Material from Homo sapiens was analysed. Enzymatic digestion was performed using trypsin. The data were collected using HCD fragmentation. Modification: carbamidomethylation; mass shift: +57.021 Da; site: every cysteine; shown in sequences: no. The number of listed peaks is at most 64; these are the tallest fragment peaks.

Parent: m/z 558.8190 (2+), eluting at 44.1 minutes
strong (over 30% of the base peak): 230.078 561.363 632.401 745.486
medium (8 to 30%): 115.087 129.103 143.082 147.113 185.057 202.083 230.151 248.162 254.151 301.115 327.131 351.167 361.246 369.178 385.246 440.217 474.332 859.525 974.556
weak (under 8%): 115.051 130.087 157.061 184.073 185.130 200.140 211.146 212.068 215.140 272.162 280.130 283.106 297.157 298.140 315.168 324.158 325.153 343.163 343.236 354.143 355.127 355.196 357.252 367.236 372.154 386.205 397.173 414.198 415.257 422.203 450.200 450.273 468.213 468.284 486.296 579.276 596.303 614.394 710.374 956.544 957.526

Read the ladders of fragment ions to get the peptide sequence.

Precursor: m/z 558.8190; charge: 2+; neutral mass: 1115.623 Da.

y ladder (C-terminus first), start = water + proton (19.018):
y1 147.113: +128.095 = K
y2 248.162: +101.049 = T
y3 361.246: +113.084 = L/I
y4 474.332: +113.086 = L/I
y5 561.363: +87.031 = S
y6 632.401: +71.038 = A
y7 745.486: +113.085 = L/I
y8 859.525: +114.039 = N
y9 974.556: +115.031 = maybe D
Interval from the last y ion to the full peptide (MH+): 142.07 = maybe A + A

b series, N-terminal end first, starting from the mass of a proton (1.007):
b2 143.082: +142.075 = maybe A + A
b4 372.154: +229.072 = a gap consistent with D + N

So far the sequence reads (142.075 Da)(115.031 Da)NLASLLTK, with masses in place of the unread parts. Mass does not tell L from I, so L stands for either.

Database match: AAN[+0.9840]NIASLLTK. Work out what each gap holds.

142.075: AA, 142.074 by calculation
115.031: N[+0.9840], 115.027 by calculation
Total: 1115.619 Da calculated, 1115.623 Da from the precursor.

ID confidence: probable
Assignments: y1 147.113 | y2 248.162 | y3 361.246 | y4 474.332 | y5 561.363 | y6 632.401 | y7 745.486 | y8 859.525 | y9 974.556 | b2 143.082 | b4 372.154 | y1-H2O 129.103 | y1-NH3 130.087 | y2-H2O 230.151 | y3-H2O 343.236 | y6-H2O 614.394 | y9-H2O 956.544 | y9-NH3 957.526 | b4-H2O 354.143 | b4-NH3 355.127 | b5-NH3 468.213 | a2 115.087 | internal-IA 185.130 | internal-N[+0.9840]N-CO 202.083 | internal-LT 215.140 | internal-N[+0.9840]N 230.078 | internal-IAS-H2O 254.151 | internal-IAS 272.162 | internal-AN[+0.9840]N 301.115 | internal-N[+0.9840]NI 343.163 | internal-IASL 385.246 | internal-NIAS 386.205 | internal-AN[+0.9840]NI 414.198 | internal-SLLT 415.257